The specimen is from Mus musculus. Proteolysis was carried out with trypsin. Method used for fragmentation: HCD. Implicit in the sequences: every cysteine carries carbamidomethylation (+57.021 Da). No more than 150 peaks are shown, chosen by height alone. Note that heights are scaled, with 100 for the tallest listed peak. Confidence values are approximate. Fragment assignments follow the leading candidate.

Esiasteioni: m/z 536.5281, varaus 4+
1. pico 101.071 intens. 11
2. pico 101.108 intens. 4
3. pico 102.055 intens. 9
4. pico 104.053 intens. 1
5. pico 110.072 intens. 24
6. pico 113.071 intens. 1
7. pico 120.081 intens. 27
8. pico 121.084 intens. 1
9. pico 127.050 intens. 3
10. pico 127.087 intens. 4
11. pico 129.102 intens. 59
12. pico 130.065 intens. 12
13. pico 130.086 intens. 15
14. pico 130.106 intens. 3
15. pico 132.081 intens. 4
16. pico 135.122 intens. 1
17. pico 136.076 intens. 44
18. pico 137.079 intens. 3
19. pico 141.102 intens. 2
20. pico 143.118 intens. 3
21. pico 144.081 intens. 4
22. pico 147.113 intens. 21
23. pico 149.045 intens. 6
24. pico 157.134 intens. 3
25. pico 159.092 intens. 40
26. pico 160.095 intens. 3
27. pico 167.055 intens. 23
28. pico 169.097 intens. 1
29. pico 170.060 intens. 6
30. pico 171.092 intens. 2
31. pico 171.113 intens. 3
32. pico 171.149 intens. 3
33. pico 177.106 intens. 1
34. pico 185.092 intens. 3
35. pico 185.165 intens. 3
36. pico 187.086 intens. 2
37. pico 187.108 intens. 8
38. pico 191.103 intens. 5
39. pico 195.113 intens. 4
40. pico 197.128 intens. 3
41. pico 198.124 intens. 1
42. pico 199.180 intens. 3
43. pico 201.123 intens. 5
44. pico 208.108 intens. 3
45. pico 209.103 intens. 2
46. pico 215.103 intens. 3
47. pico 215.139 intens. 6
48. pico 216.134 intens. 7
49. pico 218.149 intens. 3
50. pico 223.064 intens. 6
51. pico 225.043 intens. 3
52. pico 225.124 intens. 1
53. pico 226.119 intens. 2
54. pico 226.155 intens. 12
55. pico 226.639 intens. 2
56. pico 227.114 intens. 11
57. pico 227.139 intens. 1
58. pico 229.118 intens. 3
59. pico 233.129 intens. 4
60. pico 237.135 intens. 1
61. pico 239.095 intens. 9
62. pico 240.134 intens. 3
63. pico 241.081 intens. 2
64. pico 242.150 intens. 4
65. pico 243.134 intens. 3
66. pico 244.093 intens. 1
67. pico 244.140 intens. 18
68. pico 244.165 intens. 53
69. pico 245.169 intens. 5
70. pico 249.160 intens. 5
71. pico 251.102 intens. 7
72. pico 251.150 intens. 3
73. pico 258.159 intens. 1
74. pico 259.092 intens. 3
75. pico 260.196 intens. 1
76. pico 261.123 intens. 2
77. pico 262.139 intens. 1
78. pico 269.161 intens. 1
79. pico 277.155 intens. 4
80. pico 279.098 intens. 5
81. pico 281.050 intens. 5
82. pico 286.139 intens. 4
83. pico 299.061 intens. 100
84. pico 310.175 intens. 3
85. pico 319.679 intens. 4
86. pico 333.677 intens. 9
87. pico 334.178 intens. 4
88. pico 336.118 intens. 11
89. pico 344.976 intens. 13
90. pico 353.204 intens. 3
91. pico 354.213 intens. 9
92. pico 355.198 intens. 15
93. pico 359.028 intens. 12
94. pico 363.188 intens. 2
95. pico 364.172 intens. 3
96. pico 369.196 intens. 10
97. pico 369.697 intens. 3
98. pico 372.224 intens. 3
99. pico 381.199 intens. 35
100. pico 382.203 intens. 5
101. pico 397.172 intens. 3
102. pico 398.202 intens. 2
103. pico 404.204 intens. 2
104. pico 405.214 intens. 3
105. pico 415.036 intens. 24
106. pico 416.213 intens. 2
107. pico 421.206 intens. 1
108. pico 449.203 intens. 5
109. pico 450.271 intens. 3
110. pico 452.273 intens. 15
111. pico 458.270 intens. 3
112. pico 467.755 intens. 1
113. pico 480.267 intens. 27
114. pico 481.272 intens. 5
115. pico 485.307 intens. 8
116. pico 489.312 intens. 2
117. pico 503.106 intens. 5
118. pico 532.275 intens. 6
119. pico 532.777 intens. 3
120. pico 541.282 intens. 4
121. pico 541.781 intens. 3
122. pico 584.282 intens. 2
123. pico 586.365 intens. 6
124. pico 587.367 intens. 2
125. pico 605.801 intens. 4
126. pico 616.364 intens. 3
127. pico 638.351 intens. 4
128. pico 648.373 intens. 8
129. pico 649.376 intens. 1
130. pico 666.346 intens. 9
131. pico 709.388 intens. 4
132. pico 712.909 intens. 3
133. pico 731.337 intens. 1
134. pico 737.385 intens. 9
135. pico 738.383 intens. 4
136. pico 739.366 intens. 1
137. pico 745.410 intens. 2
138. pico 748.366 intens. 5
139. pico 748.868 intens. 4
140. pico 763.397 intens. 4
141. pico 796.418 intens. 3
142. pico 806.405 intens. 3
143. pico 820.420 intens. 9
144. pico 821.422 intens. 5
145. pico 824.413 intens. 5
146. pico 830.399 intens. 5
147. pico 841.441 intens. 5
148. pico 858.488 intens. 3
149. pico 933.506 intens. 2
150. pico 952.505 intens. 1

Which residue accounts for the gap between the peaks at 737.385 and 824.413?
Measured gap 87.028 versus residue mass 87.032: a match to serine (S).

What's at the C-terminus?
Lysine, i.e. K.

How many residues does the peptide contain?
18 residues long.

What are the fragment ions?
147.11 (y1 +K), 244.17 (y2 +P), 372.22 (y3 +Q), 485.31 (y4 +L), 648.37 (y5 +Y), 763.40 (y6 +D), 820.42 (y7 +G), 933.51 (y8 +L), 244.14 (b2 +SR), 381.20 (b3 +H), 191.10 (b3++), 480.27 (b4 +V), 666.35 (b5 +W), 333.68 (b5++), 737.39 (b6 +A), 369.20 (b6++), 824.41 (b7 +S), 952.51 (b8 +K), 541.28 (b9++ +E), 605.80 (b10++ +E), 404.20 (b10+++), 748.37 (b13++ +LGD), 129.10 (y1-H2O), 130.09 (y1-NH3), 226.16 (y2-H2O), 354.21 (y3-H2O), 355.20 (y3-NH3), 227.11 (b2-NH3), 363.19 (b3-H2O), 364.17 (b3-NH3), 806.41 (b7-H2O), 467.76 (b8-H2O++), 353.20 (a3), 452.27 (a4), 638.35 (a5), 709.39 (a6), 796.42 (a7), 532.28 (p-NH3++++), 143.12 (int(LG-CO)), 171.11 (int(LG)), 198.12 (int(QP-CO)), 215.14 (int(EL-CO)), 216.13 (int(SK)), 225.12 (int(EL-H2O)), 226.12 (int(QP)), 237.14 (int(HV)), 241.08 (int(EE-H2O)), 242.15 (int(LQ)), 243.13 (int(EL)), 249.16 (int(YL-CO)), 251.10 (int(DY-CO)), 259.09 (int(EE)), 277.16 (int(YL)), 279.10 (int(DY)), 286.14 (int(LGD)), 336.12 (int(GDY)), 405.21 (int(YLQ)), 416.21 (int(ASKE)), 449.20 (int(LGDY)), 101.07 (imm. Q), 101.11 (imm. K), 102.06 (imm. E), 110.07 (imm. H), 136.08 (imm. Y), 159.09 (imm. W), 130.11 (y1-H2O 13C), 137.08 (imm. Y 13C), 160.10 (imm. W 13C), 245.17 (y2 13C), 334.18 (b5++ 13C), 369.70 (b6++ 13C), 382.20 (b3 13C), 481.27 (b4 13C), 541.78 (b9++ 13C), 649.38 (y5 13C), 738.38 (b6 13C), 748.87 (b13++ 13C), 821.42 (y7 13C)

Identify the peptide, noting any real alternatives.
SRHVWASKEELGDYLQPK
Confidence: almost certain
Runners-up: none close

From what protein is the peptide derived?
Large ribosomal subunit protein mL46 (Mrpl46, Q9EQI8), residues 248 to 265.

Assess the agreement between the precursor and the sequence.
We calculate m/z 536.5287, so the error is -1.2 ppm.

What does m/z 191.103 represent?
mz=191.103; ion=b3++; description=the first 3 residues (SRH), charge 2+